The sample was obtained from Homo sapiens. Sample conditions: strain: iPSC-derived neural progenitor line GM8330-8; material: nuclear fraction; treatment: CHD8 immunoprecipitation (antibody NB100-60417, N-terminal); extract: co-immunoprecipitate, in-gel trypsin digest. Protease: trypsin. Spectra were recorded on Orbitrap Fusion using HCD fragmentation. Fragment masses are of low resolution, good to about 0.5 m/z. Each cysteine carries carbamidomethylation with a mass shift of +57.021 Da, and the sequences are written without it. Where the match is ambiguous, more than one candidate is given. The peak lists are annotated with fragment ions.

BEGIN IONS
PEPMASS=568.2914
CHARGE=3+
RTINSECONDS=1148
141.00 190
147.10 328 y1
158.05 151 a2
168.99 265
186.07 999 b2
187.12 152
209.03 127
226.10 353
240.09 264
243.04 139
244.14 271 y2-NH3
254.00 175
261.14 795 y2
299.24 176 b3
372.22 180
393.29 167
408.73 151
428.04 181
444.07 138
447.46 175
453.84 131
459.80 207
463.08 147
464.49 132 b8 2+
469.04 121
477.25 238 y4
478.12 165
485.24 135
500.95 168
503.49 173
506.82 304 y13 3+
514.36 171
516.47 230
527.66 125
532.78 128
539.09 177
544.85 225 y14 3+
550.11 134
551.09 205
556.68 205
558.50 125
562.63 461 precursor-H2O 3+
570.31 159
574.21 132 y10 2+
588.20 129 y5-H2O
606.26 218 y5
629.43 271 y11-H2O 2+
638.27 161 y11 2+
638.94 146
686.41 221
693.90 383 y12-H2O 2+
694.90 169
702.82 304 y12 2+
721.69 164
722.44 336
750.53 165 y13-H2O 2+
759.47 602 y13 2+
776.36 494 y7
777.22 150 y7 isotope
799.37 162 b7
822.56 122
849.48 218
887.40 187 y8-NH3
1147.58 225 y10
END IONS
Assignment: ANLEKN[+0.9840]KQGLETDNK 0.90; alternatively ANLEKNKQ[+0.9840]GLETDNK 0.05
Formula: C70H119N21O28
Precursor error: -0.6 ppm
Explained intensity: 52%
Protein: Myosin-10 (MYH10, P35580)
Taxon: Homo sapiens
Observed mass: 1701.852 Da
Residues the ladder does not order: N6-K7, G9-L10, T12-D13